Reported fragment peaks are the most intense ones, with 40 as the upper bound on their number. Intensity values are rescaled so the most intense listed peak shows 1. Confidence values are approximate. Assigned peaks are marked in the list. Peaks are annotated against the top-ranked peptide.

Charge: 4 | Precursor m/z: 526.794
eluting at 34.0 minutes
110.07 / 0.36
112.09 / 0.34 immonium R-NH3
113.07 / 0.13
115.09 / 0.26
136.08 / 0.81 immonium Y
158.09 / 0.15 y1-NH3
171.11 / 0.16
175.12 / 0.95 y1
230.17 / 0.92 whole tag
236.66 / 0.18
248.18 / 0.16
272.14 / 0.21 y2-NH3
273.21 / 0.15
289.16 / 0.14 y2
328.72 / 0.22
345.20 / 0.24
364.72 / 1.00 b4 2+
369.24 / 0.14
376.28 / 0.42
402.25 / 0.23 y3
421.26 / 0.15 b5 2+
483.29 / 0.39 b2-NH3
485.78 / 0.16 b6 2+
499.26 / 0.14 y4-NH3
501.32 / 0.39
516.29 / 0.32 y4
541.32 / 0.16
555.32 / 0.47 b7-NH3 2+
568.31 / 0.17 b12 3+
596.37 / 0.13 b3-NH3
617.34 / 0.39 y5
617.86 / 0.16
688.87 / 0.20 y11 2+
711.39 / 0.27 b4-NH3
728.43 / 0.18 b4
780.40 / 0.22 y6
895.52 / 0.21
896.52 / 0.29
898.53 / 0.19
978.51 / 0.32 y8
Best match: (tmt)-RNLDIERPTYTNLNR
Estimated probability: 99%
Molecular formula: C87[13C]4H151N28[15N]O28
Theoretical neutral mass: 2103.1388 Da
Intensity explained: 68%
Bond coverage: 10 of 14

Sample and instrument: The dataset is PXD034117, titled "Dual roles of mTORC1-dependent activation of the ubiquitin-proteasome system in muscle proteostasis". In terms of species, the sample is from Mus musculus. The sample: material: skeletal muscle. The proteins had been digested by trypsin. Spectra were acquired on Q Exactive HF.